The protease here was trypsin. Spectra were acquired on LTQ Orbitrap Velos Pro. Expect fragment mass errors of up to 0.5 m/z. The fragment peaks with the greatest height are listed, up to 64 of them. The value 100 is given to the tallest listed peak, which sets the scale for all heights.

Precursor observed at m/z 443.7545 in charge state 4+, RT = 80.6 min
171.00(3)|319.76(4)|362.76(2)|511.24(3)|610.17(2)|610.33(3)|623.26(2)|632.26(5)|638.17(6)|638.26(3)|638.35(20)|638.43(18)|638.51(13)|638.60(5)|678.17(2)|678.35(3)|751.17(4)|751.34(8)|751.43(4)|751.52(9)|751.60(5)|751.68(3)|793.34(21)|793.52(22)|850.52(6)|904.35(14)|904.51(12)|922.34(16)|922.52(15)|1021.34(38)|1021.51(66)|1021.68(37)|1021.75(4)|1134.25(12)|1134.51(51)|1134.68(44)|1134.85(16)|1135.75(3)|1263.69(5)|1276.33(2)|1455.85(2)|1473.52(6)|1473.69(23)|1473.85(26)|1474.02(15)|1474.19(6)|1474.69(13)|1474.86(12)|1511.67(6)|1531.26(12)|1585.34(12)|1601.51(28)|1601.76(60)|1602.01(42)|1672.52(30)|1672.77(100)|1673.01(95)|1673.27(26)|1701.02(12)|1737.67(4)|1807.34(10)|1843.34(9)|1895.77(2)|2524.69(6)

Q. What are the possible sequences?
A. VAKPLEIVEDKDFLR
Match probability: 99%

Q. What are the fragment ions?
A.
y14	1672.77
y8	1021.51
y13	1601.76
y9	1134.51
y12	1473.85
y6	793.52
b6	638.35
y7	922.34
y7-H2O	904.35
b7	751.52
b8	850.52
y10	1263.69
y10(2+)	632.26
b6(2+)	319.76
a6	610.33
y5	678.35
y8(2+)	511.24
b2	171.00
y10-H2O(2+)	623.26
y12-H2O	1455.85

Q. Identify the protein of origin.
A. Energy-coupling factor transporter ATP-binding protein EcfA1 (ecfA1, Q6MSQ1, Mycoplasma mycoides), residues 355 to 369.

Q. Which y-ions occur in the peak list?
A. y5, y6, y7, y8, y9, y10, y12, y13 and y14.